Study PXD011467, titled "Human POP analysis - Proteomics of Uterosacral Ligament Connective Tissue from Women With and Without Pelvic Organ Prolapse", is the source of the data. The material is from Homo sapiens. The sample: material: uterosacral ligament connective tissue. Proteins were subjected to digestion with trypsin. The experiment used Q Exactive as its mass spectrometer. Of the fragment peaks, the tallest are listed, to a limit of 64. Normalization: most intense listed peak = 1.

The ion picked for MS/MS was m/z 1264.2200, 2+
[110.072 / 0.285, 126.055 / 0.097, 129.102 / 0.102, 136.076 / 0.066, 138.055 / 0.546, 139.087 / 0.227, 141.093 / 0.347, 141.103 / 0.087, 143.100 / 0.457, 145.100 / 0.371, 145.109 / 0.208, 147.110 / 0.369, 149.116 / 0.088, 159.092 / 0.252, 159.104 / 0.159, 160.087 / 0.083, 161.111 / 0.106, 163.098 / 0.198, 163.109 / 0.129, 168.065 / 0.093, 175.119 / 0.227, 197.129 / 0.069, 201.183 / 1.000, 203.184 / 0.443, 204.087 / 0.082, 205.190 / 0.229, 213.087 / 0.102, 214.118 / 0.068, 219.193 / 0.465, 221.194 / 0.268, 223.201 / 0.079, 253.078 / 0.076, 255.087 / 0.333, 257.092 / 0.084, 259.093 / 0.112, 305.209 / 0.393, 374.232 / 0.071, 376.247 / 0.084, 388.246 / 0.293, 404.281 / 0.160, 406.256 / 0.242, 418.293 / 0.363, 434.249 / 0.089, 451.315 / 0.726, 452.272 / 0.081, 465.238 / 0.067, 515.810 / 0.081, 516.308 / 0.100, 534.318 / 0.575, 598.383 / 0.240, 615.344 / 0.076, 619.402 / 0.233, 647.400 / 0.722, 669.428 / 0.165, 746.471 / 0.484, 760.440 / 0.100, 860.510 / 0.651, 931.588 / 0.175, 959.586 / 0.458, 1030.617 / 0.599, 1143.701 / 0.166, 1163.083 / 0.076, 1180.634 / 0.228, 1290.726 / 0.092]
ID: (itraq8)-TQLVNVAIFGPPWMAFK(itraq8) 0.99
PTMs: an iTRAQ 8-plex tag on the N-terminus and an iTRAQ 8-plex tag on K17
Elemental formula: C107[13C]14H187N27[15N]2O27S
Monoisotopic mass: 2526.4282 Da
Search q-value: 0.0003
From protein: Cell surface glycoprotein MUC18 (MCAM, P43121)
Residues: 420-436
Protein's organism: Homo sapiens
Measured neutral mass: 2526.425 Da
Residues whose order the peaks leave open: F9-G10, P11-M14
Ion assignments: 159.092 is immonium W, 305.209 is intact tag, 406.256 is b1, 451.315 is y1, 516.308 is b2-H2O, 534.318 is b2, 598.383 is y2, 619.402 is a3, 647.400 is b3, 669.428 is y3, 746.471 is b4, 860.510 is b5, 931.588 is a6, 959.586 is b6, 1030.617 is b7, 1143.701 is b8, 1180.634 is y7